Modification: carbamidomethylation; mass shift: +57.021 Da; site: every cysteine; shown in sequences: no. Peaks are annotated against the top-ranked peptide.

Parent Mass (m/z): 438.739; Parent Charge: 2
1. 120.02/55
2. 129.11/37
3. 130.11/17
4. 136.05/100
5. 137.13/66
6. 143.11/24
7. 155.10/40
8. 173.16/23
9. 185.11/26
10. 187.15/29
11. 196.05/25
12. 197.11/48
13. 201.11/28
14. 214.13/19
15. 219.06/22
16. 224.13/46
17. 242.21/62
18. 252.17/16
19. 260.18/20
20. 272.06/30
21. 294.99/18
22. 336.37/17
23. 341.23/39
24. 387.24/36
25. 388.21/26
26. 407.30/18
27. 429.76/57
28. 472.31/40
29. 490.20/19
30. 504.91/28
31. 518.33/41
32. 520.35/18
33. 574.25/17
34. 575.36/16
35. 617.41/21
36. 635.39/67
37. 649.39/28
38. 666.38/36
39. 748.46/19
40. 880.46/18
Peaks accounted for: 155.10 [y1+ +K(+8)] | 341.23 [y3+ +VS] | 472.31 [y4+ +M] | 635.39 [y5+ +Y] | 748.46 [y6+ +L] | 387.24 [b3-H2O+] | 518.33 [b4-H2O+] | 214.13 [a2+] | 242.21 [y2+ or b2+] | 617.41 [y5-H2O+ or b5-H2O+] | 429.76 [precursor-H2O++] | 136.05 [immonium Y]
Ranked matches:
1. QLYMVSK(+8) (0.99)
Mods: a heavy SILAC label on K7; Chemical formula: C33[13C]6H65N7[15N]2O11S; Theoretical neutral mass: 875.4666 Da; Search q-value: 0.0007; Protein match: RNA cytosine C(5)-methyltransferase NSUN2 (NSUN2, Q08J23); Location: 559-565; Species: Homo sapiens; Precursor neutral mass: 875.463 Da; Stretches of unproven order: V5-S6

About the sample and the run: Sample: Homo sapiens. Sample conditions: strain: HEK293 Flp-In T-REx; material: whole cell lysate; medium: SILAC DMEM high glucose with 10% dialyzed FBS; time: 72 h after siRNA transfection; silac mix: TRABD siRNA versus non-targeting siRNA. Protein digestion was performed with trypsin. Which instrument and fragmentation? Orbitrap Ascend and HCD. Expect fragment mass errors of up to 0.5 m/z.